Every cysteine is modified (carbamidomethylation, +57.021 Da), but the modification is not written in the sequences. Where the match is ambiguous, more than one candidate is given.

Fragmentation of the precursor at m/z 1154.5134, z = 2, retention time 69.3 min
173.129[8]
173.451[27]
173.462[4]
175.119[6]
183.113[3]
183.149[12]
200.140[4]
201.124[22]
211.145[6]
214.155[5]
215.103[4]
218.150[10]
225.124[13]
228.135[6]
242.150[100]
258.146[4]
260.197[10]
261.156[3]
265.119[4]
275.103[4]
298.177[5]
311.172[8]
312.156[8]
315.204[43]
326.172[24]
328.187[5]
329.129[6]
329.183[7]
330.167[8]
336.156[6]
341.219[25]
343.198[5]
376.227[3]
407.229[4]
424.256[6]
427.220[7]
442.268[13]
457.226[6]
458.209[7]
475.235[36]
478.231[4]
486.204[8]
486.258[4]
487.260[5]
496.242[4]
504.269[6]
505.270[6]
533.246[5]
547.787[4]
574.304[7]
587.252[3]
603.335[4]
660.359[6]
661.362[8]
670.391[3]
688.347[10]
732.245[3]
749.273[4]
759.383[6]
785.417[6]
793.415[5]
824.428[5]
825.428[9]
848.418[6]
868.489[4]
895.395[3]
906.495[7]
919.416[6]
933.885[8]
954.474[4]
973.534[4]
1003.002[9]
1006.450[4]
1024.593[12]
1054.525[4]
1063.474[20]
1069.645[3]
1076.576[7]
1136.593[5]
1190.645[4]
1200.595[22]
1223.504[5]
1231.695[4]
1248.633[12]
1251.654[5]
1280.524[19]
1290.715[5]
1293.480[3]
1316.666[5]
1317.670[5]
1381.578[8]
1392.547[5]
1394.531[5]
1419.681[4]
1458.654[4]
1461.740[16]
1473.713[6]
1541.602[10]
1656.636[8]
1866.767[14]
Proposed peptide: IQVTPLDCTGCGSCANVCPAK
Estimated confidence: high, 99%
PTMs: only the fixed ones
Precursor mass error: +0.3 ppm
Bond coverage: 17 of 20
From protein: Pyruvate synthase (nifJ, D5RDA3)
Protein's organism: Fusobacterium nucleatum
Order taken from the database: I1-Q2, P5-L6, A20-K21
Peaks accounted for:
183.15	PL-CO internal
200.14	y2-H2O
201.12	y2-NH3
211.15	PL internal
214.16	a2
218.15	y2
225.12	b2-NH3
228.14	QV internal
242.15	b2
298.18	y3-NH3
311.17	QVT-H2O internal
315.20	y3
326.17	PLD internal
329.13	CPA internal
329.18	QVT internal
341.22	b3
424.26	b4-H2O
427.22	TPLD internal
442.27	b4
457.23	y4-H2O
458.21	y4-NH3
475.24	y4
486.20	PLDC internal
574.30	y5
587.25	PLDCT internal
688.35	y6
759.38	y7
919.42	y8
933.89	y17^2
1006.45	y9
1063.47	y10
1223.50	y11
1280.52	y12
1381.58	y13
1541.60	y14
1656.64	y15
1866.77	y17

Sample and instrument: The sample was sourced from Fusobacterium nucleatum subsp. nucleatum ATCC 23726. The sample: strain: ATCC 23726; material: cells; genome: NZ_CP028109.1. The proteins had been digested by trypsin. MS2 spectra: HCD, acquired on Orbitrap Fusion.